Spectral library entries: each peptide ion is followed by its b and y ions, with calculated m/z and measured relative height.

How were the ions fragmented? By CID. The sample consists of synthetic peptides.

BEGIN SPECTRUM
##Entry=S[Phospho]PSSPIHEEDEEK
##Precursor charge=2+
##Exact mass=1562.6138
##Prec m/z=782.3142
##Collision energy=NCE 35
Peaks
- 276.155 -- 3 = y2
- 405.198 -- 5 = y3
- 520.225 -- 2 = y4
- 563.257 -- 7 = y9++
- 606.773 -- 11 = y10++
- 649.268 -- 3 = y5
- 650.289 -- 100 = y11++
- 698.815 -- 61 = y12++
- 915.369 -- 6 = y7
- 1125.506 -- 8 = y9
- 1159.430 -- 2 = b10
- 1212.538 -- 4 = y10
- 1288.473 -- 2 = b11
- 1417.516 -- 1 = b12
END SPECTRUM

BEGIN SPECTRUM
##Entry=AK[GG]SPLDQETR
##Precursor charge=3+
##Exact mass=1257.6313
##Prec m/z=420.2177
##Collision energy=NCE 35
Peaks
- 175.119 -- 9 = y1
- 203.108 -- 1 = y3++
- 249.637 -- 10 = b4++
- 267.138 -- 36 = y4++
- 276.167 -- 43 = y2
- 306.179 -- 46 = b5++
- 314.182 -- 38 = b2
- 324.651 -- 76 = y5++
- 363.693 -- 100 = b6++
- 381.193 -- 3 = y6++
- 401.214 -- 31 = b3
- 405.209 -- 76 = y3
- 427.722 -- 17 = b7++
- 429.719 -- 10 = y7++
- 473.235 -- 53 = y8++
- 492.243 -- 27 = b8++
- 498.267 -- 10 = b4
- 533.268 -- 61 = y4
- 542.767 -- 6 = b9++
- 594.304 -- 7 = y9++
- 611.351 -- 52 = b5
- 648.295 -- 66 = y5
- 726.378 -- 23 = b6
- 854.437 -- 1 = b7
END SPECTRUM

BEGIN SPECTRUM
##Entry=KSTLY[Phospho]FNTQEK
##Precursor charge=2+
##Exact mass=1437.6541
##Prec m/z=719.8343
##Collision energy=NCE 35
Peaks
- 216.134 -- 8 = b2
- 276.155 -- 12 = y2
- 317.182 -- 4 = b3
- 404.214 -- 7 = y3
- 430.266 -- 9 = b4
- 467.707 -- 2 = b7++
- 505.262 -- 17 = y4
- 518.231 -- 9 = b8++
- 561.747 -- 12 = y8++
- 582.260 -- 2 = b9++
- 612.271 -- 9 = y9++
- 619.305 -- 27 = y5
- 646.782 -- 14 = b10++
- 655.787 -- 19 = y10++
- 673.296 -- 18 = b5
- 766.373 -- 61 = y6
- 820.364 -- 13 = b6
- 934.407 -- 18 = b7
- 1009.403 -- 90 = y7
- 1035.455 -- 15 = b8
- 1122.487 -- 55 = y8
- 1163.513 -- 24 = b9
- 1223.534 -- 78 = y9
- 1292.556 -- 62 = b10
- 1310.566 -- 100 = y10
END SPECTRUM

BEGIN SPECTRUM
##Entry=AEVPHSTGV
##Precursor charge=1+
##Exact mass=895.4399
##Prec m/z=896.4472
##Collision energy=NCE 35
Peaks
- 363.187 -- 1 = y4
- 500.246 -- 8 = y5
- 534.267 -- 11 = b5
- 597.299 -- 100 = y6
- 621.299 -- 14 = b6
- 696.367 -- 30 = y7
- 722.347 -- 16 = b7
- 779.368 -- 13 = b8
END SPECTRUM

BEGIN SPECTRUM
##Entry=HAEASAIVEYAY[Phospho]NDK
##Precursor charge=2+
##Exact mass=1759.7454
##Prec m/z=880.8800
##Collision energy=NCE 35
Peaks
- 262.140 -- 4 = y2
- 338.146 -- 10 = b3
- 340.672 -- 5 = b7++
- 376.183 -- 8 = y3
- 390.206 -- 3 = b8++
- 409.183 -- 18 = b4
- 454.727 -- 6 = b9++
- 491.681 -- 5 = y7++
- 496.215 -- 10 = b5
- 536.259 -- 9 = b10++
- 541.216 -- 2 = y8++
- 567.252 -- 33 = b6
- 571.777 -- 8 = b11++
- 597.758 -- 4 = y9++
- 619.212 -- 29 = y4
- 633.276 -- 6 = y10++
- 676.792 -- 8 = y11++
- 680.336 -- 68 = b7
- 690.249 -- 34 = y5
- 693.292 -- 3 = b12++
- 712.311 -- 4 = y12++
- 750.314 -- 11 = b13++
- 776.832 -- 7 = y13++
- 779.405 -- 61 = b8
- 807.827 -- 21 = b14++
- 812.351 -- 6 = y14++
- 853.313 -- 86 = y6
- 908.447 -- 49 = b9
- 982.355 -- 32 = y7
- 1071.510 -- 27 = b10
- 1081.424 -- 100 = y8
- 1142.548 -- 33 = b11
- 1194.508 -- 53 = y9
- 1265.545 -- 30 = y10
- 1352.577 -- 49 = y11
- 1385.577 -- 16 = b12
- 1423.614 -- 47 = y12
- 1499.620 -- 15 = b13
- 1552.657 -- 48 = y13
- 1614.647 -- 15 = b14
- 1623.694 -- 14 = y14
END SPECTRUM

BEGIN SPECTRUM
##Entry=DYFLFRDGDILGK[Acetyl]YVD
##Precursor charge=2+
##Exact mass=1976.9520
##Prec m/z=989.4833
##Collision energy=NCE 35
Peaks
- 396.177 -- 8 = y3
- 426.166 -- 1 = b3
- 511.264 -- 1 = y9++
- 539.250 -- 1 = b4
- 566.282 -- 4 = y4
- 623.304 -- 9 = y5
- 678.335 -- 4 = b11++
- 686.318 -- 3 = b5
- 720.362 -- 2 = y12++
- 736.388 -- 32 = y6
- 791.899 -- 31 = b13++
- 842.420 -- 14 = b6
- 849.472 -- 16 = y7
- 850.438 -- 11 = y14++
- 873.430 -- 64 = b14++
- 922.965 -- 100 = b15++
- 931.970 -- 4 = y15++
- 957.446 -- 12 = b7
- 964.499 -- 5 = y8
- 1014.468 -- 5 = b8
- 1021.520 -- 2 = y9
- 1129.495 -- 17 = b9
- 1136.547 -- 7 = y10
- 1242.579 -- 47 = b10
- 1292.648 -- 13 = y11
- 1355.663 -- 59 = b11
- 1412.684 -- 8 = b12
- 1439.717 -- 5 = y12
- 1582.790 -- 44 = b13
- 1745.853 -- 3 = b14
END SPECTRUM

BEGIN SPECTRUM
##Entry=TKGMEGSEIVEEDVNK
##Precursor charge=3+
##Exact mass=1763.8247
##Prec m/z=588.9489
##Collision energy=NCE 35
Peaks
- 230.150 -- 6 = b2
- 261.156 -- 8 = y2
- 274.131 -- 3 = b5++
- 287.171 -- 2 = b3
- 302.650 -- 2 = y5++
- 346.158 -- 2 = b7++
- 360.224 -- 6 = y3
- 367.172 -- 6 = y6++
- 410.679 -- 7 = b8++
- 416.706 -- 24 = y7++
- 418.212 -- 3 = b4
- 467.221 -- 30 = b9++
- 473.248 -- 15 = y8++
- 475.251 -- 18 = y4
- 516.755 -- 70 = b10++
- 537.769 -- 6 = y9++
- 547.254 -- 10 = b5
- 581.276 -- 25 = b11++
- 604.276 -- 29 = b6
- 609.796 -- 4 = y11++
- 645.798 -- 13 = b12++
- 674.317 -- 5 = y12++
- 691.308 -- 6 = b7
- 703.311 -- 11 = b13++
- 733.336 -- 100 = y6
- 739.838 -- 2 = y13++
- 752.845 -- 14 = b14++
- 768.348 -- 5 = y14++
- 809.867 -- 21 = b15++
- 820.351 -- 20 = b8
- 832.405 -- 37 = y7
- 933.435 -- 30 = b9
- 945.489 -- 3 = y8
- 1032.503 -- 8 = b10
- 1074.531 -- 2 = y9
END SPECTRUM

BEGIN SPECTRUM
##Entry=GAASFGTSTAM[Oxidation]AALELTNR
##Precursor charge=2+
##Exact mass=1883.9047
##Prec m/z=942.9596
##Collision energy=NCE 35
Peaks
- 390.210 -- 23 = y3
- 434.203 -- 19 = b5
- 491.225 -- 4 = b6
- 503.294 -- 23 = y4
- 517.769 -- 27 = y9++
- 592.273 -- 8 = b7
- 603.811 -- 19 = y11++
- 632.336 -- 85 = y5
- 647.327 -- 8 = y12++
- 679.305 -- 8 = b8
- 697.851 -- 12 = y13++
- 726.362 -- 23 = y14++
- 745.420 -- 65 = y6
- 780.352 -- 12 = b9
- 799.896 -- 27 = y15++
- 816.457 -- 42 = y7
- 843.412 -- 38 = y16++
- 878.930 -- 100 = y17++
- 887.495 -- 42 = y8
- 914.449 -- 88 = y18++
- 998.425 -- 19 = b11
- 1034.530 -- 50 = y9
- 1105.567 -- 35 = y10
- 1140.499 -- 35 = b13
- 1206.615 -- 31 = y11
- 1253.583 -- 27 = b14
- 1293.647 -- 38 = y12
- 1382.626 -- 35 = b15
- 1394.694 -- 31 = y13
- 1451.716 -- 65 = y14
- 1495.710 -- 8 = b16
- 1596.757 -- 19 = b17
- 1598.784 -- 8 = y15
- 1710.800 -- 8 = b18
- 1756.853 -- 8 = y17
END SPECTRUM

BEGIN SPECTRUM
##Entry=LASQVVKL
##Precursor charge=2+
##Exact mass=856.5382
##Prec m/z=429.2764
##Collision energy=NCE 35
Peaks
- 132.102 -- 16 = y1
- 185.128 -- 1 = b2
- 260.197 -- 61 = y2
- 272.160 -- 11 = b3
- 359.265 -- 18 = y3
- 363.729 -- 81 = b7++
- 372.734 -- 14 = y7++
- 400.219 -- 31 = b4
- 458.334 -- 16 = y4
- 499.287 -- 18 = b5
- 586.392 -- 20 = y5
- 598.356 -- 100 = b6
- 726.451 -- 69 = b7
- 744.461 -- 2 = y7
END SPECTRUM